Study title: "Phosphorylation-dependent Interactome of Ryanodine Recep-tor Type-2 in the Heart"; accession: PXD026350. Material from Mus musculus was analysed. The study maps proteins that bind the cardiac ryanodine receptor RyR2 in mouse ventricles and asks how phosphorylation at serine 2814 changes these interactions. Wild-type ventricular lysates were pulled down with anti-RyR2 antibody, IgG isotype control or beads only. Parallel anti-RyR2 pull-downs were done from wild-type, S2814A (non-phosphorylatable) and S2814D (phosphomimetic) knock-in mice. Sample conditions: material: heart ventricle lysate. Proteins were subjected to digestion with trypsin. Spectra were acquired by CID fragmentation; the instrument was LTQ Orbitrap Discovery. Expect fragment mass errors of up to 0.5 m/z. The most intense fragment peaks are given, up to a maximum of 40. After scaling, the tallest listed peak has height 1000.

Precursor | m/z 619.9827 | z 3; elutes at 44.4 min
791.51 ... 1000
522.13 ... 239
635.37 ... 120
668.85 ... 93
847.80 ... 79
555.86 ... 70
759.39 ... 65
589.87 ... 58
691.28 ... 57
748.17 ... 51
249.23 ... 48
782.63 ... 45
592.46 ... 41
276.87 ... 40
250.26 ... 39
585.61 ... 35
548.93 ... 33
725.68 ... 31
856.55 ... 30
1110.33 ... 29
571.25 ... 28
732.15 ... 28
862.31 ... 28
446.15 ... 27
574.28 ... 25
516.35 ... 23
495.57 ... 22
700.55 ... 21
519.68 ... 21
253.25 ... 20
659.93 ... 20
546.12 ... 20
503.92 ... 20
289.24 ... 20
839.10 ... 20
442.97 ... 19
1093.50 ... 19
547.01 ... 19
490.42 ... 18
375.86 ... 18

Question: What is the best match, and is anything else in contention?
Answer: YLSLM(+15.99)EDKNLLLM(+15.99)DK (99%)

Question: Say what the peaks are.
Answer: y4 (522.13), y5 +L (635.37), y7 +NL (862.31), y8²⁺ +K (495.57), y11²⁺ +M(+15.99)ED (691.28), y13²⁺ +SL (791.51), b2 +YL (276.87), b9 (1110.33), b9²⁺ (555.86), b11²⁺ +LL (668.85), b14²⁺ +LM(+15.99)D (856.55)

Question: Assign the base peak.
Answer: The signal at m/z 791.51 is annotated y13²⁺: the last 13 residues (SLMEDKNLLLMDK), charge 2+.

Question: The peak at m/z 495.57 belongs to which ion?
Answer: The peak at m/z 495.57 is the ion y8²⁺, which here means the last 8 residues (KNLLLMDK), charge 2+.

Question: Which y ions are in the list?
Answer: y4, y5, y7, y8, y11 and y13.

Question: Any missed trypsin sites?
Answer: Count: 1. Location: after K8.